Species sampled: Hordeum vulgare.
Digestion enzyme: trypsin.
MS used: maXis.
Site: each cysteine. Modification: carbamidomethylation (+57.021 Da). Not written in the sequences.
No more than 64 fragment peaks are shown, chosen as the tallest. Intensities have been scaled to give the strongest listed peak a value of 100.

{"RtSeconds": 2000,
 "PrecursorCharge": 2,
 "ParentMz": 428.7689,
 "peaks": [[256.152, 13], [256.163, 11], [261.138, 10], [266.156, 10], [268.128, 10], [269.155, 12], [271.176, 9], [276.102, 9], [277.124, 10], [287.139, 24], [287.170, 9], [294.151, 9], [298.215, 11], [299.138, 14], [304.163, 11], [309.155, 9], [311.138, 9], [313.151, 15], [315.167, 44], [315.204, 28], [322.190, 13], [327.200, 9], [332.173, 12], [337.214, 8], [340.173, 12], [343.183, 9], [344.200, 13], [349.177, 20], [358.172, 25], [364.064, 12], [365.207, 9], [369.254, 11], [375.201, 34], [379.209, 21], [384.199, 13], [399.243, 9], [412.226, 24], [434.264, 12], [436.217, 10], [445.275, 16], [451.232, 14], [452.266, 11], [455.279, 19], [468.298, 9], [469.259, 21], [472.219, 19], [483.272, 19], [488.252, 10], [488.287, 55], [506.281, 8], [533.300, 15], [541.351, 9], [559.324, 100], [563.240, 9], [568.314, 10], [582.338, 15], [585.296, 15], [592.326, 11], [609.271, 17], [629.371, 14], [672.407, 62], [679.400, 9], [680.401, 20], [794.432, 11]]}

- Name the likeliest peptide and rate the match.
  * ALLALAER | confident

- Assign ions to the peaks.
  y5+ 559.324
y6+ 672.407
y4+ 488.287
y3+ 375.201
y3-NH3+ 358.172
y2-NH3+ 287.139
b3+ 298.215
y2+ 304.163
b4+ 369.254

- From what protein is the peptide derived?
  Pre-mRNA-processing factor 19 (LOC123430509, A0A8I6WH07), residues 127 to 134.

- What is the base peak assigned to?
  The ion y5+ gives the peak at m/z 559.324; it corresponds to the last 5 residues (ALAER), charge 1+.

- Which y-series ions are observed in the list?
  y2, y3, y4, y5 and y6.